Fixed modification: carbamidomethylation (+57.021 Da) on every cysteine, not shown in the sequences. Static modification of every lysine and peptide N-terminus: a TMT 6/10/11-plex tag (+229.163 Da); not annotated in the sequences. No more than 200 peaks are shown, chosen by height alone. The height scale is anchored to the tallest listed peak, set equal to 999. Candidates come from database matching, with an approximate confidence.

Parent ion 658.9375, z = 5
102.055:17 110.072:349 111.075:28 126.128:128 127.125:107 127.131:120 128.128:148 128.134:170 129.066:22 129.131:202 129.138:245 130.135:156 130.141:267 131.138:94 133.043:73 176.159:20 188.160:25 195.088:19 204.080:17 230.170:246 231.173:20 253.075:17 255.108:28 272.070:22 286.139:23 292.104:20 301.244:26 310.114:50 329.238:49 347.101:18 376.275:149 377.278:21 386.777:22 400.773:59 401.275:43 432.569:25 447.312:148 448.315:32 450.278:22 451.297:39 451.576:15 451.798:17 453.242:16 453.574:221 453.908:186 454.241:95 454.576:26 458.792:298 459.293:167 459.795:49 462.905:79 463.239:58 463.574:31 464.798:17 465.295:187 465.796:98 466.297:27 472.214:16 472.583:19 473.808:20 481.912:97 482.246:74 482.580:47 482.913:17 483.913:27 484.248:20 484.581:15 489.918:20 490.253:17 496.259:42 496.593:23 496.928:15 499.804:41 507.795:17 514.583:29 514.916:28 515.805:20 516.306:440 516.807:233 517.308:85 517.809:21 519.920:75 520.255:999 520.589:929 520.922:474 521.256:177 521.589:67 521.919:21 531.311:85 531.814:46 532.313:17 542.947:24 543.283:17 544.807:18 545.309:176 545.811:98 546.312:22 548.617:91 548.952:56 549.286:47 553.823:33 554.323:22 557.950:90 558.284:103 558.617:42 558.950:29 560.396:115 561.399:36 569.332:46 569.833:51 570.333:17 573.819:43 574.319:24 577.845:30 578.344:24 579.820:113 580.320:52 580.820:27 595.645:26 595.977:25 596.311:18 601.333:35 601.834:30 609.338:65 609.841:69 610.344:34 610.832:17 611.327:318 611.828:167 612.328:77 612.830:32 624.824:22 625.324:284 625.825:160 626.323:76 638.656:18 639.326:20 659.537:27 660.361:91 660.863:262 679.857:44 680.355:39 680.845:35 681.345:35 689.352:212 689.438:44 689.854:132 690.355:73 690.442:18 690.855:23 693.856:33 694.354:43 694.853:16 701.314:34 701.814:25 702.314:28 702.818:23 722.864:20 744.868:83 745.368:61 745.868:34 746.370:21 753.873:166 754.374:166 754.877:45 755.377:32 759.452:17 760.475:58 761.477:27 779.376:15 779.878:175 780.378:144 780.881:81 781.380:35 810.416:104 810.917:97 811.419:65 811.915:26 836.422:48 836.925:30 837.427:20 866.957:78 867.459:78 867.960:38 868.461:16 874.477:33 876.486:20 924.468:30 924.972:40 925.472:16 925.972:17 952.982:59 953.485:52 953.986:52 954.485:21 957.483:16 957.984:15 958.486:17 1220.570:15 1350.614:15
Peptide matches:
- VNKECCHGDLLECADDRAELAK, 99%
Modified residues: only the fixed ones | Formula: C128[13C]12H231N36[15N]3O45S3 | Calculated mass: 3289.6462 Da | Precursor error: +1.5 ppm | Intensity explained: 77% | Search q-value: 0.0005 | From protein: Albumin (Alb, P07724) | Location: 265-286 | Protein's organism: Mus musculus | Order taken from the database: N2-K3
What each peak is: 376.275 y1, 447.312 y2, 560.396 y3, 689.438 y4, 760.475 y5, 458.792 y6(2+), 516.306 y7(2+), 573.819 y8(2+), 609.338 y9(2+), 689.352 y10(2+), 753.873 y11(2+), 810.416 y12(2+), 866.957 y13(2+), 924.468 y14(2+), 952.982 y15(2+), 681.345 y16(3+), 329.238 b1, 400.773 b3(2+), 465.295 b4(2+), 545.309 b5(2+), 625.324 b6(2+), 693.856 b7(2+), 462.905 b7(3+), 481.912 b8(3+), 779.878 b9(2+), 520.255 b9(3+), 836.422 b10(2+), 557.950 b10(3+), 595.645 b11(3+), 957.483 b12(2+), 638.656 b12(3+), 450.278 y6-NH3(2+), 507.795 y7-NH3(2+), 680.845 y10-NH3(2+), 744.868 y11-H2O(2+), 301.244 a1, 195.088 int(HG), 286.139 int(GDL), 310.114 int(HGD), 347.101 int(CAD), 472.214 int(DRAE), 102.055 immonium E, 110.072 immonium H, 133.043 immonium C(cam), 230.170 intact tag, 126.128 reporter, 127.125 reporter, 127.131 reporter, 128.128 reporter, 128.134 reporter, 129.131 reporter, 129.138 reporter, 130.135 reporter, 130.141 reporter, 131.138 reporter, 111.075 immonium H iso1, 231.173 intact tag iso1, 377.278 y1 iso1, 401.275 b3(2+) iso1, 448.315 y2 iso1, 459.293 y6(2+) iso1, 459.795 y6(2+) iso2, 463.239 b7(3+) iso1, 463.574 b7(3+) iso2, 465.796 b4(2+) iso1, 466.297 b4(2+) iso2, 482.246 b8(3+) iso1, 482.580 b8(3+) iso2, 482.913 b8(3+) iso3, 516.807 y7(2+) iso1, 517.308 y7(2+) iso2, 517.809 y7(2+) iso3, 520.589 b9(3+) iso1, 520.922 b9(3+) iso2, 521.256 b9(3+) iso3, 545.811 b5(2+) iso1, 546.312 b5(2+) iso2, 558.284 b10(3+) iso1, 558.617 b10(3+) iso2, 558.950 b10(3+) iso3, 561.399 y3 iso1, 574.319 y8(2+) iso1, 595.977 b11(3+) iso1, 596.311 b11(3+) iso2, 609.841 y9(2+) iso1, 610.344 y9(2+) iso2, 625.825 b6(2+) iso1, 626.323 b6(2+) iso2, 689.854 y10(2+) iso1, 690.355 y10(2+) iso2, 690.442 y4 iso1, 690.855 y10(2+) iso3, 694.354 b7(2+) iso1, 694.853 b7(2+) iso2, 745.368 y11-H2O(2+) iso1, 745.868 y11-H2O(2+) iso2, 746.370 y11-H2O(2+) iso3, 754.374 y11(2+) iso1, 754.877 y11(2+) iso2, 755.377 y11(2+) iso3, 761.477 y5 iso1, 780.378 b9(2+) iso1, 780.881 b9(2+) iso2, 781.380 b9(2+) iso3, 810.917 y12(2+) iso1, 811.419 y12(2+) iso2, 811.915 y12(2+) iso3, 836.925 b10(2+) iso1, 837.427 b10(2+) iso2, 867.459 y13(2+) iso1, 867.960 y13(2+) iso2, 868.461 y13(2+) iso3, 924.972 y14(2+) iso1, 925.472 y14(2+) iso2, 925.972 y14(2+) iso3, 953.485 y15(2+) iso1, 953.986 y15(2+) iso2, 954.485 y15(2+) iso3, 957.984 b12(2+) iso1, 958.486 b12(2+) iso2

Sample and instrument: Origin (species): Mus musculus. Experimental condition: strain: C57BL/6 background; material: tibialis anterior muscle; health: mixed: healthy and Duchenne muscular dystrophy models; multiplexed genotypes: wild type, mdx, mdx52 (3 mice each); fraction: IEF fraction 57. The proteins were cleaved with trypsin. The spectra come from Q Exactive, and fragmentation was by HCD.